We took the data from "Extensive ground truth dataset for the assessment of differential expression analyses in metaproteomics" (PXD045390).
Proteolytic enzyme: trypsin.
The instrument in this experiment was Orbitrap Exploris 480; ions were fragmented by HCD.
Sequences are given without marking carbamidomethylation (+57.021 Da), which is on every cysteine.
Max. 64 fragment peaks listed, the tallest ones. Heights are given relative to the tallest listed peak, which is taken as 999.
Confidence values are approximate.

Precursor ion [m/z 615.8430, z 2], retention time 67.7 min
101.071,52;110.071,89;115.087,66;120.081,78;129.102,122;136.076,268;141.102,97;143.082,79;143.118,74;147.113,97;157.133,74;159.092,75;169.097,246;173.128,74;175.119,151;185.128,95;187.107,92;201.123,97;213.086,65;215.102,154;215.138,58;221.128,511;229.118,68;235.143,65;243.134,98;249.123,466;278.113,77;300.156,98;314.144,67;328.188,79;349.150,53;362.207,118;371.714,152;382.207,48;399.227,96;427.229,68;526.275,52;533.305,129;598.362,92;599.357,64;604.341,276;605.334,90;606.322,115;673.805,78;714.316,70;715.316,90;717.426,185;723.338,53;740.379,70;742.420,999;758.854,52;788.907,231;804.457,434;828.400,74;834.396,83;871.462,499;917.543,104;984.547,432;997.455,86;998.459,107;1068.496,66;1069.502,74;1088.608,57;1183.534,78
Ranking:
1. AAGNLSIAGTSIR 0.65
2. AAGNLSLAGTSIR 0.30
Leucine and isoleucine cannot be told apart here.
Peak labels, taking the likeliest candidate: a2 (115.087); b2 (143.082); y1 (175.119); b4 (314.144); b5 (427.229); y5 (533.305); y6 (604.341); y7 (717.426); y8 (804.457); y9 (917.543); y11 (1088.608)
Likely also present: VDLAVYNAYNDTKNDK (3+, m/z 614.97): y1 (147.113); b2 (215.102); b3 (328.188); y7 (834.396); y8 (997.455); y9 (1068.496)